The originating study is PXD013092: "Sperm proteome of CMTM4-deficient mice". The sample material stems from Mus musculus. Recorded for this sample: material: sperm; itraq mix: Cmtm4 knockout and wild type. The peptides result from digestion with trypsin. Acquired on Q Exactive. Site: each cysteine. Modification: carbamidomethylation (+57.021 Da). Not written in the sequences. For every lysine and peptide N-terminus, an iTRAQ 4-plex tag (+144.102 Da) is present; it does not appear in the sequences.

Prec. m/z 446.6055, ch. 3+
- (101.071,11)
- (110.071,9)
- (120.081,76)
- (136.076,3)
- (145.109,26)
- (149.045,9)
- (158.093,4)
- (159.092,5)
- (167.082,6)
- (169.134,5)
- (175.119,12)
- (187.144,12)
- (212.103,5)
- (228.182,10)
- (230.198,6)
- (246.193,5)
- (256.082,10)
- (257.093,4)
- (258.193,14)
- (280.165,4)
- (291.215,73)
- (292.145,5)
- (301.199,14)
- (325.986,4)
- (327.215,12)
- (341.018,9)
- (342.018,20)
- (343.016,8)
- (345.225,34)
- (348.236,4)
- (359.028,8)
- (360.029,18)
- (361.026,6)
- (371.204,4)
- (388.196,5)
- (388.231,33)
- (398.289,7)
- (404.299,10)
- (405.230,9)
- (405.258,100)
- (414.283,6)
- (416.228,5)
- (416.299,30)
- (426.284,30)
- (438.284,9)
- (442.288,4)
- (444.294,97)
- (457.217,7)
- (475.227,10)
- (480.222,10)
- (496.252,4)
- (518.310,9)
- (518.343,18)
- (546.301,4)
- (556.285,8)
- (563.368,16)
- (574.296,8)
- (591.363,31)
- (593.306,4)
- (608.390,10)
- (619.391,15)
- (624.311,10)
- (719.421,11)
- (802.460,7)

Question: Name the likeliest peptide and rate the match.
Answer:
  LSVFQTINK (prob. 0.99)

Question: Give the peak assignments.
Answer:
- 101.071: Imm-Q
- 120.081: Imm-F
- 145.109: whole tag
- 230.198: a1+
- 258.193: b1+
- 291.215: y1+
- 327.215: b2-H2O+
- 345.225: b2+
- 388.231: y2-NH3+
- 405.258: y2+
- 416.299: a3+
- 426.284: b3-H2O+
- 444.294: b3+
- 518.343: y3+
- 563.368: a4+
- 591.363: b4+
- 619.391: y4+
- 719.421: b5+
- 802.460: b6-H2O+

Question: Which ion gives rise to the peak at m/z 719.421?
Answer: m/z 719.421 is labelled b5+, which refers to the first 5 residues (LSVFQ), charge 1+.